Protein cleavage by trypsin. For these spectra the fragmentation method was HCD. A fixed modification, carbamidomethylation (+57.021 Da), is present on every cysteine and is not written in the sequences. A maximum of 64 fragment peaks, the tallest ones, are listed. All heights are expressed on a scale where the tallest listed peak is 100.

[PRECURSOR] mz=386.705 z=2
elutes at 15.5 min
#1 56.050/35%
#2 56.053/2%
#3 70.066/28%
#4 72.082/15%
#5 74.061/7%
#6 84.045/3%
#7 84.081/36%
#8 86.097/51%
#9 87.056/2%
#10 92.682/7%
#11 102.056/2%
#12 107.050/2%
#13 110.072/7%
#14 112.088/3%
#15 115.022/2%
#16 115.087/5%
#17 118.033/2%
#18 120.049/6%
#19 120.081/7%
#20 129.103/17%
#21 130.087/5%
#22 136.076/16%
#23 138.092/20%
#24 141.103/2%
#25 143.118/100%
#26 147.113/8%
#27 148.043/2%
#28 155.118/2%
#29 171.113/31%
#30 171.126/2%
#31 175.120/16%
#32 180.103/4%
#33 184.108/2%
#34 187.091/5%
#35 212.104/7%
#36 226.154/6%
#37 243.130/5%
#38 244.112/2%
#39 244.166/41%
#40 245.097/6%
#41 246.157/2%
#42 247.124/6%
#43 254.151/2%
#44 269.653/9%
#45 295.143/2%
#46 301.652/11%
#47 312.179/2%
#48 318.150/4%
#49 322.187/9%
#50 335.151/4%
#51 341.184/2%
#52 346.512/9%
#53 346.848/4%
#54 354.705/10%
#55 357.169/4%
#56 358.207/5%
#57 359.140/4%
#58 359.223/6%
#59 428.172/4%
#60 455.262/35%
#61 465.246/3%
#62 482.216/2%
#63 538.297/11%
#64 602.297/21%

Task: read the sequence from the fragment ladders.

The precursor at m/z 386.705, charge 2+, has a neutral mass of 771.395 Da.

Series: y; read from: C-terminus; start: water plus a proton (19.018):
y1 147.113: +128.095 = K
y2 244.166: +97.053 = P
y3 358.207: +114.041 = N
y4 455.262: +97.055 = P
y5 602.297: +147.035 = M(+15.99)
From: last y ion; to: whole peptide (MH+); difference: 170.11 = possibly A + V, or G + L/I (order not shown)

b-ion ladder, read starting at the N-terminus, from a single proton (1.007):
b2 171.113: +170.106 = possibly A + V, or G + L/I (order not shown)
b3 318.150: +147.037 = M(+15.99)

Sequence with mass gaps: [170.106 Da]M[Oxidation]PNPK.

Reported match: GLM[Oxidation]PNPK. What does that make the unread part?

Gap 170.106 -> GL (170.106)
Whole peptide: calculated 771.395 Da, measured 771.395.

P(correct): 99%
Fragment assignments: a2 143.12, imm. L/I 86.10, y2 244.17, imm. K-NH3 84.08, y4 455.26, b2 171.11, imm. P 70.07, y5 602.30, y1-H2O 129.10, y5 2+ 301.65, y5-CH4SO 538.30, p-CH4SO 2+ 354.71, y5-CH4SO 2+ 269.65, y1 147.11, int PN 212.10, y2-H2O 226.15, int M[Oxidation]P 245.10, y1-NH3 130.09, y3 358.21, int M[Oxidation]PN 359.14, b3 318.15, b5-CH4SO 465.25, imm. N 87.06, b3-CH4SO 254.15, y3-NH3 341.18, int PN-CO 184.11